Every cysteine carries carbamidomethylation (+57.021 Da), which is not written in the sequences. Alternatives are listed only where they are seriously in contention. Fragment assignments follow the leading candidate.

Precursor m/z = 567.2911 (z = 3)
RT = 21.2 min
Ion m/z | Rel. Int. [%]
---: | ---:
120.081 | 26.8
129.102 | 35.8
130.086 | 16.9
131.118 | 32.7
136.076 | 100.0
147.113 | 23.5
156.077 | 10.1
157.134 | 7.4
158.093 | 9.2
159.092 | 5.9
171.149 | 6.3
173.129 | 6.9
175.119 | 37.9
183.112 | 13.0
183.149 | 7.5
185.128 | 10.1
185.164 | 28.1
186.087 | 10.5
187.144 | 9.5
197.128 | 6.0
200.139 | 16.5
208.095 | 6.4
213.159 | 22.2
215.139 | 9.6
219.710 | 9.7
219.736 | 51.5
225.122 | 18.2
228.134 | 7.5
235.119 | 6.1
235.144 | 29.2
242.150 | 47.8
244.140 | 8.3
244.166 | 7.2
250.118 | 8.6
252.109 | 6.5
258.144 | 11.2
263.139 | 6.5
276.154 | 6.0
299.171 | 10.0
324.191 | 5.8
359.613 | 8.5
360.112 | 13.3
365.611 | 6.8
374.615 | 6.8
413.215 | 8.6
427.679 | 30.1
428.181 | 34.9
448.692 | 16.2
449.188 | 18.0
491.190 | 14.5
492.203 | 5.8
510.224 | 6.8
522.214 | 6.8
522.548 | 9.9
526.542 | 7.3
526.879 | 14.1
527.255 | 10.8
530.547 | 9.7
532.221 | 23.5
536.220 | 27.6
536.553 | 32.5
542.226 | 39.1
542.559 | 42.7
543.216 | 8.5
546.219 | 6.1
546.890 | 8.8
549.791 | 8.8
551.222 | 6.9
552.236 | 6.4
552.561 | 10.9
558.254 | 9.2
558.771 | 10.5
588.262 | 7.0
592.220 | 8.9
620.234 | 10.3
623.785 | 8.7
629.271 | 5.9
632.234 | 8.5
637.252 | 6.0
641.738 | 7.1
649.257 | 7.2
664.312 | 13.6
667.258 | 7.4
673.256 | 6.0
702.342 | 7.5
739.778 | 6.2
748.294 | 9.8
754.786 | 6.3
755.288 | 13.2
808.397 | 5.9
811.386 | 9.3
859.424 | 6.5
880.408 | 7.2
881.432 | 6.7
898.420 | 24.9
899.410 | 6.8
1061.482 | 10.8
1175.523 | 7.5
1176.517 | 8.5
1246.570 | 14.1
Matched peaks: 136.076 [imm(Y)], 242.150 [b2], 129.102 [y1-H2O], 120.081 [imm(F)], 898.420 [y7], 147.113 [y1], 225.122 [b2-NH3], 130.086 [y1-NH3], 1246.570 [y10], 664.312 [y5], 258.144 [y2-H2O], 1061.482 [y8], 527.255 [y4], 299.171 [int. LAN], 811.386 [y6], 623.785 [y10 2+], 413.215 [y3], 1176.517 [y9 isotope], 1175.523 [y9], 880.408 [y7-H2O], 588.262 [y9 2+], 510.224 [y4-NH3], 276.154 [y2], 324.191 [b3-NH3]
First choice: IQVLANYSFHNHEK
Chance of being right: 0.99
PTMs: none | Precursor error: +2.2 ppm | Bonds covered: 11 of 13 | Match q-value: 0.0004 | Protein's organism: Plasmodium falciparum | Neutral mass: 1698.851 Da | Residues the ladder does not order: I1-Q2, V3-L4

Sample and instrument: The biological material was derived from Plasmodium falciparum 3D7. Saponin-isolated parasites lysed in NP-40 buffer, anti-HA immunoprecipitation with protein A/G beads, SDS elution, in-gel stacking, trypsin digestion; LC-MS/MS on Q Exactive HF with HCD fragmentation. Sample details: material: asexual blood-stage parasites (saponin-isolated); extract: anti-HA immunoprecipitate. Protease for the digest: trypsin. MS/MS on Q Exactive HF, fragmentation by HCD.